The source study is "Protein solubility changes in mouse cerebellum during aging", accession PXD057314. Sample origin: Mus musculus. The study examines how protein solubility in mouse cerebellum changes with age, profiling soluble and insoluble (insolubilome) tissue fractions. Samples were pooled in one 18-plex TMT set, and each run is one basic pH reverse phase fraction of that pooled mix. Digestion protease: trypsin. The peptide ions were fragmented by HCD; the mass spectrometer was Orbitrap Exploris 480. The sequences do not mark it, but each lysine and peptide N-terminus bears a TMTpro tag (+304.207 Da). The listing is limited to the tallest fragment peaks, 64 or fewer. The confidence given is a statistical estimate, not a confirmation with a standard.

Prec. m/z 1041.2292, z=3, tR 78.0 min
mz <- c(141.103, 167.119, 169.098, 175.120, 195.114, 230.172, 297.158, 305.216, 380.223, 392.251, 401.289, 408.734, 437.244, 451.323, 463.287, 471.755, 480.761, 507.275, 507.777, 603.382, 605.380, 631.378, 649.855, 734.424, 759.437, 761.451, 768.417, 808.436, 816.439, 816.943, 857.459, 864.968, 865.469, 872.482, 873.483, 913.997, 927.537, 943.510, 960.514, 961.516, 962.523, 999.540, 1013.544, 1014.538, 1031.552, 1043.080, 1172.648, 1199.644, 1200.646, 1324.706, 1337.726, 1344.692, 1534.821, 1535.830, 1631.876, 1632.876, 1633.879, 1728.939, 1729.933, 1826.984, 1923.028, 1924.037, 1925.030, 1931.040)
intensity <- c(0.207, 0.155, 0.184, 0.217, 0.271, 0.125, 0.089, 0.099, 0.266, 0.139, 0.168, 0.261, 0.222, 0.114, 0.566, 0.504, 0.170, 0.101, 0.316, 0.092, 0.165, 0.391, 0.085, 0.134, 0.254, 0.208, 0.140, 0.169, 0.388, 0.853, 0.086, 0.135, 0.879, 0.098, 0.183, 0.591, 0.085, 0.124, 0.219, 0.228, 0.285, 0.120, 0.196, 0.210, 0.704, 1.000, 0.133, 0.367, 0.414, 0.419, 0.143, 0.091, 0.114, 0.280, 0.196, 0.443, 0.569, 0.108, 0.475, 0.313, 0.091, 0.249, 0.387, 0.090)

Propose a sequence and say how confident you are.
- SAPAQGGSAPAPPPPPTHTVQHEGFLLR (confidence 99%)

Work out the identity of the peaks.
175.120 → y1
297.158 → int. PAQ
305.216 → tag ion
392.251 → b1
401.289 → y3
463.287 → b2
603.382 → a4
605.380 → y5
631.378 → b4
734.424 → y6
759.437 → b5
816.439 → y14^2
864.968 → y15^2
873.483 → b7
960.514 → b8
961.516 → b8+i
999.540 → y8
1013.544 → b9-H2O
1014.538 → b9-H2O+i
1031.552 → b9
1199.644 → b11
1200.646 → b11+i
1534.821 → y13
1631.876 → y14
1728.939 → y15
1923.028 → b18

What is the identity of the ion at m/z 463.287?
The peak at m/z 463.287 is assigned to b2, which represents the first 2 residues (SA), charge 1+.

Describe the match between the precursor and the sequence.
From the calculated m/z, 1041.2216, an error of +7.3 ppm follows.

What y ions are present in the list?
y1, y3, y5, y6, y8, y13, y14 and y15.

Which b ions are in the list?
b1, b2, b4, b5, b7, b8, b9, b11 and b18.